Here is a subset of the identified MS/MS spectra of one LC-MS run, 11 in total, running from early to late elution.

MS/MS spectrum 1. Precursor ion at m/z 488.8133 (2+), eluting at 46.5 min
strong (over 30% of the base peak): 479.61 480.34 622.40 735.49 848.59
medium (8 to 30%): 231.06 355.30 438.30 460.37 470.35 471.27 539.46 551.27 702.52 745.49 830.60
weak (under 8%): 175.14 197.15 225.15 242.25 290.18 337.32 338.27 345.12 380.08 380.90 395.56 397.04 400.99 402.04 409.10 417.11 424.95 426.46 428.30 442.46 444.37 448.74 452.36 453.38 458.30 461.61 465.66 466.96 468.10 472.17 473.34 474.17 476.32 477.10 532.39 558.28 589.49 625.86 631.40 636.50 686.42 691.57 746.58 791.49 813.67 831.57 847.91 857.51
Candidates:
#1 KLIALYQK (prob. 0.99)
Modifications: none
Bonds covered: 7 of 7
Neutral mass: 975.612 Da
Annotated peaks: {"y6": 735.49, "y7": 848.59, "precursor-H2O++": 479.61, "y5": 622.40, "y3": 438.30, "y4": 551.27, "b5": 539.46, "b7": 830.60, "b3": 355.30, "b6": 702.52, "b3-H2O": 337.32, "b2-NH3": 225.15, "b2": 242.25, "b4": 426.46}

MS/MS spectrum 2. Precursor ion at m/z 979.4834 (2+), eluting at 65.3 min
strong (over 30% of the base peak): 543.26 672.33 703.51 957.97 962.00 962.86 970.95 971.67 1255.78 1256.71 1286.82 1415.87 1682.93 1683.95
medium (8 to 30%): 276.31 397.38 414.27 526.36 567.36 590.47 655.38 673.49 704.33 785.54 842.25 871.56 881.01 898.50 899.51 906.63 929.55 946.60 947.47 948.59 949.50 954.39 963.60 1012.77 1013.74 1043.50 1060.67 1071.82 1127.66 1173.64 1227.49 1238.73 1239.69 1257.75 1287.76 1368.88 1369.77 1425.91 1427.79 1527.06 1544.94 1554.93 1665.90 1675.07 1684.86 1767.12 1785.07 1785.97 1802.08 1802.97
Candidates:
#1 RQEEELLNGGEIGQETR (prob. 0.99)
Modifications: none
Bonds covered: 11 of 16
Neutral mass: 1956.952 Da
Annotated peaks: {"precursor-H2O++": 970.95, "b11": 1255.78, "y6": 703.51, "y12": 1286.82, "b5": 672.33, "b11 13C": 1256.71, "b15": 1682.93, "b4": 543.26, "b15 13C": 1683.95, "y13": 1415.87, "y10": 1060.67, "b8": 1012.77, "y9": 946.60, "b7": 898.50, "b12": 1368.88, "y14": 1544.94, "b15-NH3": 1665.90, "y12 13C": 1287.76, "b7 13C": 899.51, "b12 13C": 1369.77, "b5-NH3": 655.38, "b13": 1425.91, "y11": 1173.64, "y16": 1802.08, "y6 13C": 704.33, "b5 13C": 673.49, "y5": 590.47, "b15++": 842.25, "b6": 785.54, "b4-NH3": 526.36, "b3": 414.27, "y8-H2O": 871.56, "b3-NH3": 397.38, "y2": 276.31, "b11-NH3": 1238.73, "y9-NH3": 929.55, "b8 13C": 1013.74, "y9 13C": 947.47}

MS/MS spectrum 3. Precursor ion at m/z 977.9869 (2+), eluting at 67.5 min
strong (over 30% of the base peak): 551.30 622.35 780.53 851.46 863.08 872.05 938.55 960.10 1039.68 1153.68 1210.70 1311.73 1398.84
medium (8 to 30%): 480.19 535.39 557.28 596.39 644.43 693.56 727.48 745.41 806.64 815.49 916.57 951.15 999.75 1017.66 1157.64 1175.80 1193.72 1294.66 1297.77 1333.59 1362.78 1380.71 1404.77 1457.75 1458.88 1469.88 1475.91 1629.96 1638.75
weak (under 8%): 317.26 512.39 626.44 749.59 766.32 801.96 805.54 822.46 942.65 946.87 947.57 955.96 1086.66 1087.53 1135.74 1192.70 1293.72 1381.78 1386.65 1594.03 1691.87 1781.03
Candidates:
#1 IVIC(+57.02)ASTGNTSASAAAYAAR (prob. 0.99)
Modifications: carbamidomethylation on C4
Bonds covered: 17 of 19
Neutral mass: 1953.959 Da
Annotated peaks: {"y13": 1210.70, "y10": 938.55, "y11": 1039.68, "y8": 780.53, "y18++": 872.05, "y15": 1398.84, "y6": 622.35, "y14": 1311.73, "y12": 1153.68, "y9": 851.46, "y18-H2O++": 863.08, "y5": 551.30, "y17++": 815.49, "b17": 1638.75, "b9": 916.57, "b10": 1017.66, "y4": 480.19, "b5": 557.28, "y16": 1469.88, "y7": 693.56, "b16": 1475.91, "b16-H2O": 1457.75, "y17-H2O++": 806.64, "b12-H2O": 1157.64, "y14-NH3": 1294.66, "b15": 1404.77, "b7-H2O": 727.48, "y13-NH3": 1193.72, "b12": 1175.80, "y15-H2O": 1380.71, "b10-H2O": 999.75, "y17": 1629.96, "b14": 1333.59, "b6": 644.43, "b7": 745.41, "y3": 317.26, "y13-H2O": 1192.70, "b11-NH3": 1087.53, "b6-H2O": 626.44, "y14-H2O": 1293.72, "b15-H2O": 1386.65, "b11-H2O": 1086.66, "y12-H2O": 1135.74, "b18-H2O": 1691.87, "b19": 1781.03}

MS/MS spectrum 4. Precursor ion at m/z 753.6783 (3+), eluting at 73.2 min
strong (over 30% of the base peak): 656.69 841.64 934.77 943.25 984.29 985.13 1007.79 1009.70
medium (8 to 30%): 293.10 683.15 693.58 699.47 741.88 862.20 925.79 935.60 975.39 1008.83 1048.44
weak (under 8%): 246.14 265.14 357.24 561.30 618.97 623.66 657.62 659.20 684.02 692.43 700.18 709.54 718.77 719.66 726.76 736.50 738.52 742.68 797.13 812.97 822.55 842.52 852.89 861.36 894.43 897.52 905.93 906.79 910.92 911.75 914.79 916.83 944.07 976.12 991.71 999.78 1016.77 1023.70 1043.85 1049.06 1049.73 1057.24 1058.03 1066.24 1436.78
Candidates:
#1 YEVGEGMEKREENFADEVK (prob. 0.99)
Modifications: none
Bonds covered: 12 of 18
Neutral mass: 2258.013 Da
Annotated peaks: {"y17++": 984.29, "y16++": 934.77, "y17+++": 656.69, "b17++": 1007.79, "y14++": 841.64, "b16++": 943.25, "y11++": 683.15, "b2": 293.10, "y17-H2O++ or y17-NH3++": 975.39, "y16-H2O++ or y16-NH3++": 925.79, "y18-H2O+++": 693.58, "b18++": 1057.24, "y15++": 905.93, "a2": 265.14, "y3-H2O": 357.24, "y13++": 812.97, "y2": 246.14, "y7": 822.55, "y10++": 618.97, "y5": 561.30}

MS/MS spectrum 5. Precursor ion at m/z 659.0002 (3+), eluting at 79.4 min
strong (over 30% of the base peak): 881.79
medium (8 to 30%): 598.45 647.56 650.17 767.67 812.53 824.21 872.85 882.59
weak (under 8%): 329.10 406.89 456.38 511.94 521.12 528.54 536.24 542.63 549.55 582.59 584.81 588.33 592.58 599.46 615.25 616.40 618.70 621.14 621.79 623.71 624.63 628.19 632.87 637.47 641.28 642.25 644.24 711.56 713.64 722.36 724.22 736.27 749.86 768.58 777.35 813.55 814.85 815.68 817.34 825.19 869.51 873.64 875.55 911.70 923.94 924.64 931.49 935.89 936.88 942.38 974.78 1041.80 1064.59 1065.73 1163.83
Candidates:
#1 NVDLSKYDEVTIYC(+57.02)KK (prob. 0.99)
Modifications: carbamidomethylation on C14
Bonds covered: 9 of 15
Neutral mass: 1973.979 Da
Annotated peaks: {"y14++": 881.79, "y13++": 824.21, "y6": 812.53, "y12++": 767.67, "y4": 598.45, "y14-H2O++": 872.85, "y5": 711.56, "y6 13C": 813.55, "y4 13C": 599.46, "b9": 1064.59, "y11++": 724.22, "b9 13C": 1065.73, "y7": 911.70, "y8++": 521.12}

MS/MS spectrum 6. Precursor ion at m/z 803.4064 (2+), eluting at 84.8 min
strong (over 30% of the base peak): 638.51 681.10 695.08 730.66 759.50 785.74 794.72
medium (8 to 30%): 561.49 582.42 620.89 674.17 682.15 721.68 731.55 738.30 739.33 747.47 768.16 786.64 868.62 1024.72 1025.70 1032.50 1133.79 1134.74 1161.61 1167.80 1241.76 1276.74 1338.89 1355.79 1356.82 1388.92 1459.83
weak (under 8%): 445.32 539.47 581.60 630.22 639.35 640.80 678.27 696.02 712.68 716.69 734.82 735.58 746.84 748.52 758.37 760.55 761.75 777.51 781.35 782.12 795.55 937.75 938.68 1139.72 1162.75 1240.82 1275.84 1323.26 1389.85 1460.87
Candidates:
#1 HLDTDRFFENIAK (prob. 0.99)
Modifications: none
Bonds covered: 10 of 12
Neutral mass: 1604.798 Da
Annotated peaks: {"b10++": 638.51, "b11++": 695.08, "b12++": 730.66, "precursor-H2O++": 794.72, "b5": 582.42, "b9": 1161.61, "y8": 1024.72, "y11": 1355.79, "b8": 1032.50, "b11": 1388.92, "b6": 738.30, "y11 13C": 1356.82, "y9-H2O++": 561.49, "y7": 868.62, "b12": 1459.83, "y10++": 620.89, "b9 13C": 1162.75, "y10": 1240.82, "b10": 1275.84, "b11 13C": 1389.85, "y4": 445.32, "b12 13C": 1460.87, "y9": 1139.72}

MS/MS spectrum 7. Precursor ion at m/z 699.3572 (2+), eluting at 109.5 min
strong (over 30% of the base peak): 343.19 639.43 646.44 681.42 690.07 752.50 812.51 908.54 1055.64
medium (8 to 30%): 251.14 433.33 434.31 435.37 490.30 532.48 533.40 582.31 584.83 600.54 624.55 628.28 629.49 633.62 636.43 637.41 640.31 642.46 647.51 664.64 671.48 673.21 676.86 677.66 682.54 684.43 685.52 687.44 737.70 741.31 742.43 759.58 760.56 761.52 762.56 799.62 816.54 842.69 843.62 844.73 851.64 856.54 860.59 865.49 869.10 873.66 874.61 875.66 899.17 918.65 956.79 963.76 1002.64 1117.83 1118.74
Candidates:
#1 NDIFGVIGYSGAGK (prob. 0.99)
Modifications: none
Bonds covered: 7 of 13
Neutral mass: 1396.700 Da
Annotated peaks: {"y11": 1055.64, "y8": 752.50, "y10": 908.54, "y7": 639.43, "b6": 646.44, "b3": 343.19, "precursor-H2O++": 690.07, "b7": 759.58, "y6": 582.31, "b7-NH3": 742.43, "b4": 490.30, "y9": 851.64, "b6 13C": 647.51, "b8": 816.54, "y13++": 642.46, "y7 13C": 640.31}

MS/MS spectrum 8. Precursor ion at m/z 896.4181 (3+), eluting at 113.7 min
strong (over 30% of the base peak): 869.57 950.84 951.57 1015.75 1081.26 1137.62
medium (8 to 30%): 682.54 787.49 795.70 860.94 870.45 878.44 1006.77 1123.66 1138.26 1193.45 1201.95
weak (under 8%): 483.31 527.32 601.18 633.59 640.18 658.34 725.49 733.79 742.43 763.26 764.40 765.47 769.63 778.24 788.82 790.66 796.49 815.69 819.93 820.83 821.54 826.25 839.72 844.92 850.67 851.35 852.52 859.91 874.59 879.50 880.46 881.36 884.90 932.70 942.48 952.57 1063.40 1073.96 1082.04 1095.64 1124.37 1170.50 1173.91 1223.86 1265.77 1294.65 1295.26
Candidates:
#1 VGEQLMEYPPYDKGEPFYAYYK (prob. 0.90)
Modifications: none
Bonds covered: 9 of 21
Neutral mass: 2686.232 Da
Annotated peaks: {"y14++": 869.57, "y17++": 1081.26, "y9": 1137.62, "y15++": 950.84, "y16++": 1015.75, "y7": 951.57, "y16-H2O++": 1006.77, "b14-H2O++ or y19-H2O+++": 795.70, "y19++": 1201.95, "b7": 787.49, "b6": 658.34, "y7 13C": 952.57, "y10": 1265.77, "y21++": 1294.65}

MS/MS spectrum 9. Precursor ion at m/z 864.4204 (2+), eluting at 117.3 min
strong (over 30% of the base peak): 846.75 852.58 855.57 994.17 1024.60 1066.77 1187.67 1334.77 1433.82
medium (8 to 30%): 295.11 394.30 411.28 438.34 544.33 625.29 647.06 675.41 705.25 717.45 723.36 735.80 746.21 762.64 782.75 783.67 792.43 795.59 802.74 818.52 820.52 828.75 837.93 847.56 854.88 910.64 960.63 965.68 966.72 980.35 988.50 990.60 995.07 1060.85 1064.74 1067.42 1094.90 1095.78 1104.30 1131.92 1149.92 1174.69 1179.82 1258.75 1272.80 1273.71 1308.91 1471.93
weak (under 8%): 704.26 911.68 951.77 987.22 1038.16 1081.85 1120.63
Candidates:
#1 YMVFYNDGLTLYTK (prob. 0.99)
Modifications: none
Bonds covered: 8 of 13
Neutral mass: 1726.826 Da
Annotated peaks: {"y10": 1187.67, "y11": 1334.77, "y9": 1024.60, "precursor-H2O++": 855.57, "y12": 1433.82, "y8": 910.64, "y12++": 717.45, "y7": 795.59, "y3": 411.28, "b3": 394.30, "b2": 295.11, "b6": 818.52, "b8": 990.60, "y8 13C": 911.68, "b5": 704.26}

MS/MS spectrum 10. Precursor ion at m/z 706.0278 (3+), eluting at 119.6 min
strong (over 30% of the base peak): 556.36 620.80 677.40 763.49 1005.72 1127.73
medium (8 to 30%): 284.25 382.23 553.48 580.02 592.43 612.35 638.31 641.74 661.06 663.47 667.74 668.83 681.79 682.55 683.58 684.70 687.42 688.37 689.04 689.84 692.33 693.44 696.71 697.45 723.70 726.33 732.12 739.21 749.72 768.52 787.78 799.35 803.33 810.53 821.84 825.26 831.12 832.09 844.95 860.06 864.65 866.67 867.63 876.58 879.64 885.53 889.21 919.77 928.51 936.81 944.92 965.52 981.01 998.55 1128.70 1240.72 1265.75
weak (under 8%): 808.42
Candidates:
#1 HDFNQQDLIEIPIVYGSK (prob. 0.90)
Modifications: none
Bonds covered: 7 of 17
Neutral mass: 2115.062 Da
Annotated peaks: {"y7": 763.49, "b10++": 620.80, "b11++": 677.40, "y9": 1005.72, "b9++": 556.36, "b8": 998.55, "b10": 1240.72, "b7": 885.53, "b14++": 832.09, "y8": 876.58, "y5": 553.48, "b3-H2O": 382.23}

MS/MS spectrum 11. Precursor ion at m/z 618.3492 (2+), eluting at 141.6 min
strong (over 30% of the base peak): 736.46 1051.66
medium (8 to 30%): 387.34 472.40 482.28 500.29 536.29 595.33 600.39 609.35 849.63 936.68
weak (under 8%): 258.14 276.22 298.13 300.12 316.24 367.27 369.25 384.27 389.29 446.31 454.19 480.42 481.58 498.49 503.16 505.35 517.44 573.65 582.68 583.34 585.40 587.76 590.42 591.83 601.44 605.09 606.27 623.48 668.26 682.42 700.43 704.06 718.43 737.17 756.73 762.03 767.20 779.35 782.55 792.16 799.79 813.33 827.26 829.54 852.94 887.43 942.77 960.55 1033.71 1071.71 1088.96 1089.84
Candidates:
#1 ALDSILSFLEK (prob. 0.99)
Modifications: none
Bonds covered: 8 of 10
Neutral mass: 1234.684 Da
Annotated peaks: {"y6": 736.46, "y9": 1051.66, "precursor-H2O++": 609.35, "b5": 500.29, "b5-H2O": 482.28, "y4": 536.29, "b6-H2O": 595.33, "y8": 936.68, "y7": 849.63, "a5": 472.40, "b4": 387.34, "y5": 623.48, "y3": 389.29, "b4-H2O": 369.25, "b7": 700.43, "b3": 300.12, "b10-H2O": 1071.71, "y6-H2O": 718.43, "b9": 960.55, "y2-H2O": 258.14, "b8-H2O": 829.54, "y2": 276.22, "b7-H2O": 682.42, "y9-H2O": 1033.71}

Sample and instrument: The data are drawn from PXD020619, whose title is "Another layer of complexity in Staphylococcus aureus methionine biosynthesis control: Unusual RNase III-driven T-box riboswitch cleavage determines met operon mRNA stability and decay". Taxon: Staphylococcus aureus subsp. aureus str. Newman. The proteins were cleaved with trypsin. Fragmentation: CID. Expect fragment mass errors of up to 0.5 m/z.